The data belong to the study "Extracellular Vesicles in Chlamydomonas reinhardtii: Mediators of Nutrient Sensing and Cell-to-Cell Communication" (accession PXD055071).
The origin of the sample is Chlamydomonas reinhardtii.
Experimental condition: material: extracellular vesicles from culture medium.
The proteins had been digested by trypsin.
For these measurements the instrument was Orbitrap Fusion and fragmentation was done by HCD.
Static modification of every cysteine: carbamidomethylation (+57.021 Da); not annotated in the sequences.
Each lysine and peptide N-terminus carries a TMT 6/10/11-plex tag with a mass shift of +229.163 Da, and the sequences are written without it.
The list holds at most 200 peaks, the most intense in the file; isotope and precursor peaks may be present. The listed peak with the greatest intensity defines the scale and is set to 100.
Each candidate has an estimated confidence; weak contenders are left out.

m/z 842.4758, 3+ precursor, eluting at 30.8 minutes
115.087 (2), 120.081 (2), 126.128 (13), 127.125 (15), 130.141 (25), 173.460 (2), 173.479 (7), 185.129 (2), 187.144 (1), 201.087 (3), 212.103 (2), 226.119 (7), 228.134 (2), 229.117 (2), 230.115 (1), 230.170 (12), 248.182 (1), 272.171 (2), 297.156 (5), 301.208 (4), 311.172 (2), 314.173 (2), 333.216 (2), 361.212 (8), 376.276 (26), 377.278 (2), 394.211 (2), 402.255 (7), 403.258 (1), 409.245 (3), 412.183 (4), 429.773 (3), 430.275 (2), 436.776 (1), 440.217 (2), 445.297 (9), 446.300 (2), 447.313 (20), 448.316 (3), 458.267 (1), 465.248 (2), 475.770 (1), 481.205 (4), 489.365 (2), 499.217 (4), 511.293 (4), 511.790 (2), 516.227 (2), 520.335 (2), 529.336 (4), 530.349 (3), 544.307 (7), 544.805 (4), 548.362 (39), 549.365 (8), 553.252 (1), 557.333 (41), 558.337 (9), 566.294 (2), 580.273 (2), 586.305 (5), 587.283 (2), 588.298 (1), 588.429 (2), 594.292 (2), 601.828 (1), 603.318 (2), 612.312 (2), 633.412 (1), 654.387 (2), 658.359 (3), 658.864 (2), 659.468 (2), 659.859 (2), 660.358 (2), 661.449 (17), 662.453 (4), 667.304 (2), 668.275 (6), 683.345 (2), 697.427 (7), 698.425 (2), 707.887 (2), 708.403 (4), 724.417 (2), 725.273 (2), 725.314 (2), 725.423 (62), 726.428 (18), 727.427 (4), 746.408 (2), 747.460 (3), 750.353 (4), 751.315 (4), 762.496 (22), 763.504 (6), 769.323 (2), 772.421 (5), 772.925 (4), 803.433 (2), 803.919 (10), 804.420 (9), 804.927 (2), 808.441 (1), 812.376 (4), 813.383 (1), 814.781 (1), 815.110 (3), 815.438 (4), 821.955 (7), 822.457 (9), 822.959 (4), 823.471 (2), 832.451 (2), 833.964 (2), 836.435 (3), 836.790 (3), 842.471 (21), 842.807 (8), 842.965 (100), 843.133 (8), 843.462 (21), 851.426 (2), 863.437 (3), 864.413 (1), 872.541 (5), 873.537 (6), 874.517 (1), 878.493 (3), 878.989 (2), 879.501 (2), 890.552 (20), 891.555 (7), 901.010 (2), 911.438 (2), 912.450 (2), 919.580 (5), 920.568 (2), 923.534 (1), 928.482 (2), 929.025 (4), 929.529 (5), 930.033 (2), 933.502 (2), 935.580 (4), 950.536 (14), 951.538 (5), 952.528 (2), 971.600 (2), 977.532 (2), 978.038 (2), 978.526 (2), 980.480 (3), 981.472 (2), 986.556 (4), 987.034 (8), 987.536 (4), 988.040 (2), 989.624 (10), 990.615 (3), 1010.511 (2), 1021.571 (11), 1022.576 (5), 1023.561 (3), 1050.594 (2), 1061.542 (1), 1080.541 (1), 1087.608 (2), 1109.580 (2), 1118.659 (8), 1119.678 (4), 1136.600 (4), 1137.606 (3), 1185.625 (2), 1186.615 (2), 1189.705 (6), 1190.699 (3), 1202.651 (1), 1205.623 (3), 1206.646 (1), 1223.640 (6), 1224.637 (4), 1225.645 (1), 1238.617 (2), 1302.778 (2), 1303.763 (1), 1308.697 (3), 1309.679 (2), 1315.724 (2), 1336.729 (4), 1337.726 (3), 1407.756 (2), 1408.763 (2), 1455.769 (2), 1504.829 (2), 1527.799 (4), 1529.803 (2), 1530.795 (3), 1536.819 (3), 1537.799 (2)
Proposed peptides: {"MPVPAPQAN[+0.9840]SLAEVQTITAK": "99%"}
Modifications: deamidation on N9
Elemental formula: C106[13C]8H191N25[15N]2O34S
Share of listed intensity explained: 55%
Backbone bonds with an ion: 18 of 19
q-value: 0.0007
Protein: Fibrocystin-L (CHLRE_07g340450v5, A0A2K3DKH4)
Protein positions: 481-500
Taxon: Chlamydomonas reinhardtii
Neutral mass: 2524.406 Da
Order not fixed by the main ion series: P6-Q7
Explained peaks: 126.13 [tag reporter]; 127.13 [tag reporter]; 130.14 [tag reporter]; 185.13 [int(LA)]; 201.09 [int(AE)]; 212.10 [int(QT-H2O)]; 226.12 [int(PQ)]; 228.13 [int(VQ)]; 229.12 [int(EV)]; 230.12 [int(QT)]; 230.17 [intact tag]; 297.16 [int(APQ)]; 314.17 [int(LAE)]; 333.22 [a(1)+]; 361.21 [b(1)+]; 376.28 [y(1)+]; 377.28 [y(1)+ 13C]; 394.21 [int(PAPQ)]; 412.18 [int(PQAN[+0.9840])]; 436.78 [y(6)-H2O++]; 447.31 [y(2)+]; 448.32 [y(2)+ 13C]; 458.27 [b(2)+]; 465.25 [int(PAPQA)]; 499.22 [int(PQAN[+0.9840]S)]; 529.34 [a(3)+]; 530.35 [y(3)-H2O+]; 548.36 [y(3)+]; 549.37 [y(3)+ 13C]; 557.33 [b(3)+]; 558.34 [b(3)+ 13C]; 580.27 [int(PAPQAN[+0.9840])]; 654.39 [b(4)+]; 661.45 [y(4)+]; 662.45 [y(4)+ 13C]; 697.43 [a(5)+]; 698.43 [a(5)+ 13C]; 725.42 [b(5)+]; 726.43 [b(5)+ 13C]; 727.43 [b(5)+ 13C2]; 762.50 [y(5)+]; 763.50 [y(5)+ 13C]; 836.79 [parent-NH3+++]; 842.47 [parent+++]; 842.81 [parent+++ 13C]; 872.54 [y(6)-H2O+]; 873.54 [y(6)-NH3+]; 890.55 [y(6)+]; 891.56 [y(6)+ 13C]; 901.01 [y(15)++]; 933.50 [b(7)-NH3+]; 950.54 [b(7)+]; 951.54 [b(7)+ 13C]; 971.60 [y(7)-H2O+]; 989.62 [y(7)+]; 1021.57 [b(8)+]; 1022.58 [b(8)+ 13C]; 1118.66 [y(8)+]; 1136.60 [b(9)+]; 1137.61 [b(9)+ 13C]; 1189.71 [y(9)+]; 1190.70 [y(9)+ 13C]; 1205.62 [b(10)-H2O+]; 1223.64 [b(10)+]; 1224.64 [b(10)+ 13C]; 1225.65 [b(10)+ 13C2]; 1302.78 [y(10)+]; 1336.73 [b(11)+]; 1337.73 [b(11)+ 13C]; 1407.76 [b(12)+]; 1408.76 [b(12)+ 13C]; 1504.83 [y(12)+]